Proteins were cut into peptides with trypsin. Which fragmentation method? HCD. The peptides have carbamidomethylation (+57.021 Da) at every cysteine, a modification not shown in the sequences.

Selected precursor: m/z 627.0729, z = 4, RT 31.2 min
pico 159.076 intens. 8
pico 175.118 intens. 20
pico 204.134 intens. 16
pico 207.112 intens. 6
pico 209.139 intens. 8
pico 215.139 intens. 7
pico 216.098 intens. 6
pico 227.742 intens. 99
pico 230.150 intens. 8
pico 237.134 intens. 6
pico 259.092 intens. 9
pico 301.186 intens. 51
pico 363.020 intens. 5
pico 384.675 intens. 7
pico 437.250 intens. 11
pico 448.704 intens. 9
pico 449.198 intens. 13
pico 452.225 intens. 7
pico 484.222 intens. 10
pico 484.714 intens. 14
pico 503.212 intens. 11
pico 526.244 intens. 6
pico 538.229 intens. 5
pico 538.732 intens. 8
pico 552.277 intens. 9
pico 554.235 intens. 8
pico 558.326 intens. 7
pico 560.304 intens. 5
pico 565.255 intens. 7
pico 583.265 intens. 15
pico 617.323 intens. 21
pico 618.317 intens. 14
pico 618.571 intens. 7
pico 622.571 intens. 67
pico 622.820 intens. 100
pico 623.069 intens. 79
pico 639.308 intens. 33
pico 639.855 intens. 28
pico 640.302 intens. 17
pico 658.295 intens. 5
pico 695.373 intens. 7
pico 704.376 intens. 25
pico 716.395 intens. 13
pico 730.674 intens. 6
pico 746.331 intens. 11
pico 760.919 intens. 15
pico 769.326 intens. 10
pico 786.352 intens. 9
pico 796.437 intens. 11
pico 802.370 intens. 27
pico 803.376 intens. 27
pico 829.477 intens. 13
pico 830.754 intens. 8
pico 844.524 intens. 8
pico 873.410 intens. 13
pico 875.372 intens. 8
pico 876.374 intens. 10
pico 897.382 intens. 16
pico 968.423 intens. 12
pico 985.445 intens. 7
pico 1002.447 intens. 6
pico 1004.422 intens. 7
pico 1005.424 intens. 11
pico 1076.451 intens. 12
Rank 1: QGTFHSQQALEYGTKLVGGTTPGK, probability 0.99
Modified residues: none | Bond coverage: 13 of 23 | Residues the ladder does not order: Q1-S6, G13-K15, G19-T21, G23-K24
Labelled peaks: [(159.076, "internal GT"), (204.134, "y2"), (216.098, "internal SQ"), (230.150, "internal TK"), (301.186, "y3"), (384.675, "b7-H2O++"), (448.704, "b8-H2O++"), (449.198, "b8-NH3++"), (484.222, "b9-H2O++"), (484.714, "b9-NH3++"), (554.235, "b5-NH3"), (558.326, "y12++"), (560.304, "y6"), (617.323, "y7"), (622.571, "p-H2O++++"), (622.820, "p-NH3++++"), (623.069, "p-NH3++++ 13C"), (639.855, "y13++"), (658.295, "b6"), (695.373, "y14-H2O++"), (704.376, "y14++"), (716.395, "y8"), (760.919, "y15++"), (769.326, "b7-NH3"), (786.352, "b7"), (796.437, "y16++"), (829.477, "y9"), (897.382, "b8-NH3"), (968.423, "b9-NH3"), (985.445, "b9")]
Apparently also in the isolation window: HVQSMYEEAYSDYVR, 3+, precursor 626.28. Ions: y1 175.118, b2 237.134, y3 437.250, b4 452.225, y4 552.277, b5 583.265, y5 639.308, b6 746.331, y6 802.370, y7 873.410, b7 875.372, y8 1002.447